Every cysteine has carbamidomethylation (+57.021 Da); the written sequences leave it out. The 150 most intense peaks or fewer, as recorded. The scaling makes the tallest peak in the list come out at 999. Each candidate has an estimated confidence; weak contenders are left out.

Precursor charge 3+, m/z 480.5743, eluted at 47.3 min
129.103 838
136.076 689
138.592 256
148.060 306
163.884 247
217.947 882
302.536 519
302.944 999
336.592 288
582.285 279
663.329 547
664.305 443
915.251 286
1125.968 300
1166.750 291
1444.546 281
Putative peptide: YKEELIEKMQE (confidence 90%)
Mods: none; Calculated mass: 1438.7014 Da; Mass error: -0.2 ppm; Intensity explained: 27%; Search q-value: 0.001; Protein: Ribosomal protein uL24-like (RPL26L1, Q9UNX3)
What each peak is:
- 148.060: y1
- 664.305: y5
- 663.329: b5
- 136.076: imm(Y)

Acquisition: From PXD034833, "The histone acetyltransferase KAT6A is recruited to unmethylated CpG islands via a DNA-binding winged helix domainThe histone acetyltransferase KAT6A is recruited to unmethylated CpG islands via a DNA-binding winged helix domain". The sample comes from Homo sapiens. Conditions of this sample: strain: HEK293; material: cells; extract: FLAG immunoprecipitation. Proteolysis: trypsin. Fragmentation: HCD; instrument: Q Exactive HF.